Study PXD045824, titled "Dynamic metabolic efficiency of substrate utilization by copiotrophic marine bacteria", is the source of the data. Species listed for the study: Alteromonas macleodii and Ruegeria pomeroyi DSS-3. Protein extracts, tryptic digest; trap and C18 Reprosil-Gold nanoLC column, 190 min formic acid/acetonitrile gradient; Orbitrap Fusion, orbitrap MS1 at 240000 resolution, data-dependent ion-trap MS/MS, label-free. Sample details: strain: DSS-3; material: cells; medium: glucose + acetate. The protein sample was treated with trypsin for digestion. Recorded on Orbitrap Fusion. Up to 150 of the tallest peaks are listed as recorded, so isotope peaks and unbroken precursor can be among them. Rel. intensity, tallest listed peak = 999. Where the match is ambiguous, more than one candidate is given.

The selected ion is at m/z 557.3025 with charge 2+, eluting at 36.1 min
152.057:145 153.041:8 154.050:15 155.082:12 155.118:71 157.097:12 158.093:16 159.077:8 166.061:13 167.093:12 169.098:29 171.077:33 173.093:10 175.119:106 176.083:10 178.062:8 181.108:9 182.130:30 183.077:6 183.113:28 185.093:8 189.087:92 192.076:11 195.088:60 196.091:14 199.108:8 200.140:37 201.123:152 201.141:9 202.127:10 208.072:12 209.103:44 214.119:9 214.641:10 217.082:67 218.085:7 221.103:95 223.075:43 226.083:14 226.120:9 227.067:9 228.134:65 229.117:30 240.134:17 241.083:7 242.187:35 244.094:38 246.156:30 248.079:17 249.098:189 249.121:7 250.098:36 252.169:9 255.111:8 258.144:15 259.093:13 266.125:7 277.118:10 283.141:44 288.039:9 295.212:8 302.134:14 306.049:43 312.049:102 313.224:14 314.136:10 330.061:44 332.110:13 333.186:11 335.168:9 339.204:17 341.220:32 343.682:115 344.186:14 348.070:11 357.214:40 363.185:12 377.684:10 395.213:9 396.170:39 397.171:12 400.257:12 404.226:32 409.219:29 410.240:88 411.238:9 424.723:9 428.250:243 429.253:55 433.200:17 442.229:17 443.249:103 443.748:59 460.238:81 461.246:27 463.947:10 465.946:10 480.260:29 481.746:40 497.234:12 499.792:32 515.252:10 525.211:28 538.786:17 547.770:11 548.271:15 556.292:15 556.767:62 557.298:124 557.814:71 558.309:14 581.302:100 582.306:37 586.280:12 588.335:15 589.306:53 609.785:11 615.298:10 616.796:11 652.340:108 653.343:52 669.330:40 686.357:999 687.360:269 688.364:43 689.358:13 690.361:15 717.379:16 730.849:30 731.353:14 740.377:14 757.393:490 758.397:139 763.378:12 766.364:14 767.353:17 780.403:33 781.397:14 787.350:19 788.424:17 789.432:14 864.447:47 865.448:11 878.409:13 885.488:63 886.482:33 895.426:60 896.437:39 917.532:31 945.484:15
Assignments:
175.12,y1 +R
333.19,y3 +GT
404.23,y4 +A
589.31,y6 +GQ
686.36,y7 +P
343.68,y7(2+)
757.39,y8 +A
885.49,y9 +K
443.25,y9(2+)
499.79,y10(2+) +L
229.12,b2 +DL
357.21,b3 +K
428.25,b4 +A
158.09,y1-NH3
515.25,y5-NH3
669.33,y7-NH3
335.17,y7-NH3(2+)
740.38,y8-NH3
339.20,b3-H2O
410.24,b4-H2O
201.12,a2
400.26,a4
155.08,int PG
159.08,int GT
169.10,int AP
200.14,int KA
226.12,int APG
242.19,int LK
283.14,int PGQ
313.22,int LKA
202.13,a2+i
344.19,y7(2+)+i
429.25,b4+i
443.75,y9(2+)+i
687.36,y7+i
688.36,y7+2i
758.40,y8+i
Match: DLKAPGQAGTR
Confidence: 0.99
Mods: none | Calculated monoisotopic mass: 1112.5938 Da | Bonds covered: 8 of 10 | Organism: Ruegeria pomeroyi | Precursor neutral mass: 1112.590 Da | Order not fixed by the main ion series: G6-Q7, G9-T10
Further peaks fit a co-eluting peptide: SEDQATAYAR [z=2] - b2 217.08, y2 246.16, b3 332.11, y3 409.22, y4 480.26, y5 581.30, y6 652.34, y7 780.40, y8 895.43